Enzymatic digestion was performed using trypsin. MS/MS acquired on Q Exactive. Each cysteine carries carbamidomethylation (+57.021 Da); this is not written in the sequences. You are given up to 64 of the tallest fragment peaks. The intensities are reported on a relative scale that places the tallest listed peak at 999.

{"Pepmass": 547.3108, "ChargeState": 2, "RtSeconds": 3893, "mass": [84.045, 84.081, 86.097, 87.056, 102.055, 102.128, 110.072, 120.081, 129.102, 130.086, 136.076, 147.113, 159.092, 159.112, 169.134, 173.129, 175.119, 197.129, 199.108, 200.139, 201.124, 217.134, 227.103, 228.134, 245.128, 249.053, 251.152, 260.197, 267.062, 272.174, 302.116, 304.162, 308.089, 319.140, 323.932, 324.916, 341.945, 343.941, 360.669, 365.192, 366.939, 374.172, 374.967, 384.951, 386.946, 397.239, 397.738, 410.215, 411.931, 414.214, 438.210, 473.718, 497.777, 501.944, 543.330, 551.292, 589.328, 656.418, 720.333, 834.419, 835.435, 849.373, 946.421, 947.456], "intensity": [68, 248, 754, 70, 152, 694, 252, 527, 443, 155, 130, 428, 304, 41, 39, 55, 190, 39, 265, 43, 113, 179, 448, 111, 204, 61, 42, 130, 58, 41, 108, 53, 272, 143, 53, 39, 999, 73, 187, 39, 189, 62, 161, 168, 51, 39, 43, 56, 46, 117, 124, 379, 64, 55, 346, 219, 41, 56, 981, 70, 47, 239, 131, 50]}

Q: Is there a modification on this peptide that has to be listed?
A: No modifications to list.

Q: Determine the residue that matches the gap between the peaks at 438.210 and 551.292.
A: Taking the difference yields 113.082, in agreement with leucine or isoleucine (L/I), residue mass 113.084.

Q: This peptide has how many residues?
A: Length: 9 residues.

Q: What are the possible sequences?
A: VSNHIPWIK (0.99)

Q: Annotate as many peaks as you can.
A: 84.081 imm K-NH3, 86.097 imm L/I, 87.056 imm N, 110.072 imm H, 129.102 y1-H2O, 130.086 y1-NH3, 147.113 y1, 159.092 imm W, 159.112 a2, 260.197 y2, 365.192 int. NHI, 397.239 y6++, 410.215 a4, 438.210 b4, 497.777 y8++, 543.330 y4, 551.292 b5, 656.418 y5, 834.419 b7

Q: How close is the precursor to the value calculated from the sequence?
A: Expected m/z 547.3113; deviation -0.9 ppm.

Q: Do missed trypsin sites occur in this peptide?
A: No.

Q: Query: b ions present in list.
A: b4, b5 and b7.

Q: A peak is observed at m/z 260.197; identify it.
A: The m/z 260.197 peak is y2, meaning the last 2 residues (IK), charge 1+.